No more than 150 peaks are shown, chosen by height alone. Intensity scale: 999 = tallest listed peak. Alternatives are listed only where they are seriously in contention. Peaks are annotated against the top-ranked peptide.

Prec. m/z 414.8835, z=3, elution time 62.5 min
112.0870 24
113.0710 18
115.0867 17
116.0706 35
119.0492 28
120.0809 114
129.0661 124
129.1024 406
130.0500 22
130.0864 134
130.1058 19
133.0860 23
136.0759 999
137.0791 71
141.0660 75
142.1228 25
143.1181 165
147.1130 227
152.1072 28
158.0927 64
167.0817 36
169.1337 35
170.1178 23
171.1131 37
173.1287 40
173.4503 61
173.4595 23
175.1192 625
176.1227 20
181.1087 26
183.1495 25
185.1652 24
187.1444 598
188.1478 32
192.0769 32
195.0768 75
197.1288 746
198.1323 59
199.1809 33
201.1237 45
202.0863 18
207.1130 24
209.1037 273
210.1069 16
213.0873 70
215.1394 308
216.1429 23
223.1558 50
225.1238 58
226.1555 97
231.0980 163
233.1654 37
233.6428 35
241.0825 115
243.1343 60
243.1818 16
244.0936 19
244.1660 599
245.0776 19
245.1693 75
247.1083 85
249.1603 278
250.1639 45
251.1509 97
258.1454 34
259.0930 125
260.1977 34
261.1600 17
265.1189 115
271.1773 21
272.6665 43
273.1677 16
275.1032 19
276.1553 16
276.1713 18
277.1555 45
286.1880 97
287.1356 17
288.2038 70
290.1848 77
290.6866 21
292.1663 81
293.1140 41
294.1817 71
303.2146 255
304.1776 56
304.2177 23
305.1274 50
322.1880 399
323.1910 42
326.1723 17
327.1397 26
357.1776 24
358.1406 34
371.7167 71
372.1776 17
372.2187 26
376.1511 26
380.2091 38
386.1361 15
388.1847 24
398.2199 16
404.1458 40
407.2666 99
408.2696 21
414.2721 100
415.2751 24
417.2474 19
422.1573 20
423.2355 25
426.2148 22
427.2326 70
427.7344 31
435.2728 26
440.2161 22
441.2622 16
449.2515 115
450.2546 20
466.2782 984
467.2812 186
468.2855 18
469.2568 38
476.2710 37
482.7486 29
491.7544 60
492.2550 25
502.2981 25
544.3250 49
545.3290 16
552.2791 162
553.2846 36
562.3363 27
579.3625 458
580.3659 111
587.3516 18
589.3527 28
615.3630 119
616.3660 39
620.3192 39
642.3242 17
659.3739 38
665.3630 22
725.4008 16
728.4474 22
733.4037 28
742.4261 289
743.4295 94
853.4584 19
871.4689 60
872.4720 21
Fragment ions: 175.1192 (y(1)+); 303.2146 (y(2)+); 466.2782 (y(3)+); 233.6428 (y(3)++); 579.3625 (y(4)+); 290.1848 (y(4)++); 742.4261 (y(5)+); 371.7167 (y(5)++); 871.4689 (y(6)+); 243.1343 (b(2)+); 372.1776 (b(3)+); 158.0927 (y(1)-NH3+); 286.1880 (y(2)-NH3+); 449.2515 (y(3)-NH3+); 562.3363 (y(4)-NH3+); 725.4008 (y(5)-NH3+); 853.4584 (y(6)-H2O+); 427.2326 (y(6)-H2O++); 491.7544 (y(7)-H2O++); 225.1238 (b(2)-H2O+); 215.1394 (a(2)+); 404.1458 (int EEY-H2O); 422.1573 (int EEY); 440.2161 (int YIY); 112.0870 (imm R-NH3); 136.0759 (imm Y); 137.0791 (imm Y isotope); 176.1227 (y(1)+ isotope); 216.1429 (a(2)+ isotope); 290.6866 (y(4)++ isotope); 304.2177 (y(2)+ isotope); 372.2187 (y(5)++ isotope); 427.7344 (y(6)-H2O++ isotope); 450.2546 (y(3)-NH3+ isotope); 467.2812 (y(3)+ isotope); 468.2855 (y(3)+ 2nd isotope); 492.2550 (y(7)-H2O++ isotope); 580.3659 (y(4)+ isotope); 743.4295 (y(5)+ isotope); 872.4720 (y(6)+ isotope)
Sequences that fit:
  ELEEYIYKR	0.99
Mods: none | Chemical formula: C57H87N13O18 | Theoretical neutral mass: 1241.6292 Da | Explained intensity: 41% | Cleavages seen: 7 of 8 | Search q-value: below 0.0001 | Order not shown by the fragments: E1-L2
Further peaks fit a co-eluting peptide: TLAHLFK (2+), giving 147.1130 (y(1)+); 294.1817 (y(2)+); 407.2666 (y(3)+); 423.2355 (b(4)+); 544.3250 (y(4)+); 615.3630 (y(5)+); 728.4474 (y(6)+)

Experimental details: The biological source of the sample is Fusobacterium nucleatum subsp. nucleatum ATCC 23726. Conditions of this sample: strain: ATCC 23726; material: cells; genome: NZ_CP028109.1. Enzyme used for proteolysis: trypsin. Mass spectrometer: Orbitrap Fusion. Fragmentation method: HCD.